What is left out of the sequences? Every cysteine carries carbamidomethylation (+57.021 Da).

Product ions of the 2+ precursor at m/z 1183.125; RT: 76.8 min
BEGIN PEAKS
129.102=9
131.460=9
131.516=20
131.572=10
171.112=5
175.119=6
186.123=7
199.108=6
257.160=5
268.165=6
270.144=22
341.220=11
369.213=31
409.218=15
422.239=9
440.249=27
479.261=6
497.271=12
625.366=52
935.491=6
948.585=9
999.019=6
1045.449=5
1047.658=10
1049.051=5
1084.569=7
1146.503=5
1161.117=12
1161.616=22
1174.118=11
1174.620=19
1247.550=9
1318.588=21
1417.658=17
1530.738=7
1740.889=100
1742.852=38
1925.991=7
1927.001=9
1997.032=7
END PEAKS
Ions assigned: 175.119 y1; 409.218 y3; 1045.449 y9; 1146.503 y10; 1247.550 y11; 1318.588 y12; 1417.658 y13; 1530.738 y14; 1740.889 y16; 1925.991 y18; 1997.032 y19; 999.019 y19²⁺; 199.108 b2; 270.144 b3; 369.213 b4; 440.249 b5; 497.271 b6; 625.366 b7; 948.585 b10; 1047.658 b11; 422.239 b5-H2O; 479.261 b6-H2O; 171.112 a2; 341.220 a4; 1174.118 precursor-H2O²⁺; 186.123 int. GK; 257.160 int. AGK; 268.165 int. PAV; 1174.620 precursor-H2O²⁺ M+1; 1927.001 y18 M+1
Likeliest peptide: TPAVAGKPLLVATTTGSEFDAYR
Confidence in the match: 99%
Modified residues: none; Formula: C106H169N27O34; Calculated monoisotopic mass: 2364.2325 Da; Share of listed intensity explained: 77%; Bond coverage: 14 of 22; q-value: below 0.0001; Order taken from the database: T1-P2, P8-L9, T15-D20, A21-Y22

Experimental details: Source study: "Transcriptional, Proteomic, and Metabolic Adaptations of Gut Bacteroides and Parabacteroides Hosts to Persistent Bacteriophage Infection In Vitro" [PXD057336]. Proteolysis: trypsin. The measurements used Orbitrap Exploris 480 as the mass spectrometer and HCD for fragmentation.